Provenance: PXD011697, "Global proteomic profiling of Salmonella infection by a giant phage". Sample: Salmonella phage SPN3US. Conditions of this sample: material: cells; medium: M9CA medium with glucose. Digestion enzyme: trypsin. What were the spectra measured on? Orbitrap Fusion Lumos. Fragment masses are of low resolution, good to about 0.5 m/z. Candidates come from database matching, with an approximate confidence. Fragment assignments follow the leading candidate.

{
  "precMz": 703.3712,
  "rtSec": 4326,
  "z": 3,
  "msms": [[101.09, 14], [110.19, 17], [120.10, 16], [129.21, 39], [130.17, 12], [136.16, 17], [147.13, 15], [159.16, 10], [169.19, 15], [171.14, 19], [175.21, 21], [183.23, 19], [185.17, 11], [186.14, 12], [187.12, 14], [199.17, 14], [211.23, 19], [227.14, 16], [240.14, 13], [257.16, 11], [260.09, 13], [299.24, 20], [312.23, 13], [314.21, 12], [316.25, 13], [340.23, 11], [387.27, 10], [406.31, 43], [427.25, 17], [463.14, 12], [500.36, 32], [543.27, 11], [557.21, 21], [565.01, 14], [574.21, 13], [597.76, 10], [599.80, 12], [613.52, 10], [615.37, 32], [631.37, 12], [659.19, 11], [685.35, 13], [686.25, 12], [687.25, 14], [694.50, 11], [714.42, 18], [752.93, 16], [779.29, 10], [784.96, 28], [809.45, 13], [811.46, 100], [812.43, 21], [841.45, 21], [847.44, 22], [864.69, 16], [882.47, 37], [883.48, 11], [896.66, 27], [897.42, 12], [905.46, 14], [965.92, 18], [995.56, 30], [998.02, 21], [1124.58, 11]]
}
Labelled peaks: 175.21 = y1, 387.27 = y3, 500.36 = y4, 615.37 = y5, 714.42 = y6, 811.46 = y7, 406.31 = y7^2, 882.47 = y8, 995.56 = y9, 1124.58 = y10, 631.37 = y11^2, 784.96 = y13^2, 841.45 = y14^2, 905.46 = y15^2, 998.02 = y17^2, 171.14 = b2, 299.24 = b3, 427.25 = b4, 847.44 = b7, 557.21 = b9^2, 110.19 = imm. H, 812.43 = y7 iso1, 883.48 = y8 iso1
Hits: {"LGQQIC(cam)M(ox)HELAPVDLVIR": 0.99}
Explained intensity: 50% | Cleavages seen: 15 of 17 | Precursor neutral mass: 2107.092 Da | Order not fixed by the main ion series: C6-M7, V16-I17